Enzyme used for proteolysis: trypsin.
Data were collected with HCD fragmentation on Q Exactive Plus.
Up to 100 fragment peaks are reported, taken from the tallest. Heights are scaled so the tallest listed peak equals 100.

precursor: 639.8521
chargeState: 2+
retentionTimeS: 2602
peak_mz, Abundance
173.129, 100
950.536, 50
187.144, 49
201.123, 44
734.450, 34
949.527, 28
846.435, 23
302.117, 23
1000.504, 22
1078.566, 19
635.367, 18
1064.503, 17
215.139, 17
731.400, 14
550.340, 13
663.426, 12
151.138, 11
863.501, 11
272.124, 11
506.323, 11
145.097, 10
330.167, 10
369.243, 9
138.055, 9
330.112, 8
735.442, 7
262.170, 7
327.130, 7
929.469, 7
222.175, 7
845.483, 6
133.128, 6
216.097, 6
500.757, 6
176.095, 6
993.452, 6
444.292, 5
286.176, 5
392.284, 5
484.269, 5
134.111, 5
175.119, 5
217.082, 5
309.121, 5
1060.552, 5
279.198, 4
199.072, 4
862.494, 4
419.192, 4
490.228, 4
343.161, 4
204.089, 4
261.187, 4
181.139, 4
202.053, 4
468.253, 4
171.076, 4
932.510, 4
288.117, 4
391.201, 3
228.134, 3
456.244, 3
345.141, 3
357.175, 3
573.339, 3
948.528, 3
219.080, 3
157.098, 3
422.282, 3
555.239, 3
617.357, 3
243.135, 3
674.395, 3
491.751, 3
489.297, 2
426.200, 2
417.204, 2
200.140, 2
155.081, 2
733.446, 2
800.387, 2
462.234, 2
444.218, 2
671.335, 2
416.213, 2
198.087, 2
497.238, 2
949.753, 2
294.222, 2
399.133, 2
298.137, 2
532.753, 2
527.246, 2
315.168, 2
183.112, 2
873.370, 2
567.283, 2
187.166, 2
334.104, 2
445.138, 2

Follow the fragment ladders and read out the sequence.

Precursor m/z = 639.8521, charge = 2+, neutral mass = 1277.690 Da.

Stepping through the y ions from the C-terminus, beginning from water plus a proton (19.018):
y1 151.138: +132.120 = K(+4.03)
y2 279.198: +128.060 = Q
y3 392.284: +113.086 = L/I
y4 506.323: +114.039 = N
y5 635.367: +129.044 = E
y7 862.494: +227.127 = a gap (could be A + R, or L/I + N, or Q + V, in either order)
y8 949.527: +87.033 = S
y9 1078.566: +129.039 = E
Between the last y ion and the whole peptide (MH+): 200.13 = a gap (could be L/I + S, or T + V, in either order)

b fragments, read from the N-terminus, starting with one proton (1.007):
b2 201.123: +200.116 = a gap (could be L/I + S, or T + V, in either order)
b3 330.167: +129.044 = E
b4 417.204: +87.037 = S
b 1000.504: +583.300 = a gap, left open
Going from the last b ion to the whole peptide (MH+ minus water): 260.18 = a gap, left open

Result: (200.116 Da)ES(227.127 Da)ENLQK(+4.03), incomplete where a mass is shown. Read L as L or I.

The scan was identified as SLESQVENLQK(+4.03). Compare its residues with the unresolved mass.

200.116: SL, 200.116 by calculation
227.127: QV, 227.127 by calculation
The whole peptide comes to 1277.677 Da, against 1277.690 measured.

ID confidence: probable, 90%
Assigned peaks: 133.128 = y1-H2O, 134.111 = y1-NH3, 151.138 = y1, 173.129 = a2, 183.112 = b2-H2O, 201.123 = b2, 261.187 = y2-H2O, 262.170 = y2-NH3, 279.198 = y2, 315.168 = int. SQV, 327.130 = int. ESQ-H2O, 330.167 = b3, 343.161 = int. VEN, 345.141 = int. ESQ, 357.175 = int. QVE, 392.284 = y3, 417.204 = b4, 456.244 = int. VENL, 489.297 = y4-NH3, 506.323 = y4, 527.246 = b5-H2O, 617.357 = y5-H2O, 635.367 = y5, 862.494 = y7, 932.510 = y8-NH3, 949.527 = y8, 1000.504 = b9, 1060.552 = y9-H2O, 1078.566 = y9